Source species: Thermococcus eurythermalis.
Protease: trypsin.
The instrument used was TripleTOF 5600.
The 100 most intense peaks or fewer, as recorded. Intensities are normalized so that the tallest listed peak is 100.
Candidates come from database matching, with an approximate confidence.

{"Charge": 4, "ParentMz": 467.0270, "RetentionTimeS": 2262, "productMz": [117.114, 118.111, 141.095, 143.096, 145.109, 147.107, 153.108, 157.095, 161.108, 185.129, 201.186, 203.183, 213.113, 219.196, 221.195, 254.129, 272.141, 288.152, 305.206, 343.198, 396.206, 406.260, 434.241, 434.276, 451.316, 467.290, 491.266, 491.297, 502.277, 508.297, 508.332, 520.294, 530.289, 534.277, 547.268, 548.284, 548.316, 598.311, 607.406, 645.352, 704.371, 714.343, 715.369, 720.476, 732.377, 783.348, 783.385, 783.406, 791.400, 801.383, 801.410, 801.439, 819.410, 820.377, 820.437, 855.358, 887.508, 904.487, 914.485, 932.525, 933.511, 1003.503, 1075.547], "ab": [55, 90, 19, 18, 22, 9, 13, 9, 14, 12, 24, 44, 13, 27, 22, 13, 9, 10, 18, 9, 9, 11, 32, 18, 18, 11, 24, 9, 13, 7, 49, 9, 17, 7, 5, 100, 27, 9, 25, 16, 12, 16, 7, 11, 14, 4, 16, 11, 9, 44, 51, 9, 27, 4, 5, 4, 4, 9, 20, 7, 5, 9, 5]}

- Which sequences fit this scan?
  1) (itraq8)-EGGPSSLAAAIVGK(itraq8), very high, 99%

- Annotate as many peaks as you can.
  117.114 reporter ion, 118.111 reporter ion, 157.095 int VG, 185.129 int LA, 288.152 int SSL, 305.206 whole tag, 343.198 int SLAA, 406.260 a(1), 434.241 b(1), 434.276 y(1)-NH3, 451.316 y(1), 491.266 b(2), 491.297 y(2)-NH3, 508.332 y(2), 520.294 a(3), 530.289 b(3)-H2O, 548.284 b(3), 607.406 y(3), 645.352 b(4), 704.371 a(5), 714.343 b(5)-H2O, 720.476 y(4), 732.377 b(5), 791.400 a(6), 801.410 b(6)-H2O, 819.410 b(6), 904.487 a(7), 914.485 b(7)-H2O, 932.525 b(7), 1003.503 b(8)

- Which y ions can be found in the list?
  y1, y2, y3 and y4.

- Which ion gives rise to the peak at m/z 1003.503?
  At m/z 1003.503: b(8), corresponding to the first 8 residues (EGGPSSLA), charge 1+.

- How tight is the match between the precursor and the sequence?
  Error -4.8 ppm vs. calculated m/z 467.0293.

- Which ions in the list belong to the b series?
  b1, b2, b3, b4, b5, b6, b7 and b8.